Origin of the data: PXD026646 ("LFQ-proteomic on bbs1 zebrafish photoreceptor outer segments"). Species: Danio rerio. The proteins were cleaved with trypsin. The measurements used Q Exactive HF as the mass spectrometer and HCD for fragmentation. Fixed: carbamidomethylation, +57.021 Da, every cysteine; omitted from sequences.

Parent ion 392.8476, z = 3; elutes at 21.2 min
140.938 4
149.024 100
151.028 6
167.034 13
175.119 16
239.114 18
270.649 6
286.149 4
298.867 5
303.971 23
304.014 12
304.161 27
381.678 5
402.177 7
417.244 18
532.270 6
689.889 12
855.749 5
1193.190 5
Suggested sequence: THYQDDIER
P(correct): 0.99
Modifications: none; Formula: C49H73N15O19; Calculated monoisotopic mass: 1175.5207 Da; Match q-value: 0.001; Protein match: Long-chain-fatty-acid--CoA ligase 3b isoform X1 (acsl3b, A0AC58GXG5); Organism: Danio rerio; Stretches of unproven order: T1-H2, Q4-D5
Assigned peaks:
* 175.12 = y1
* 304.16 = y2
* 417.24 = y3
* 532.27 = y4
* 239.11 = b2
* 402.18 = b3
* 286.15 = y2-H2O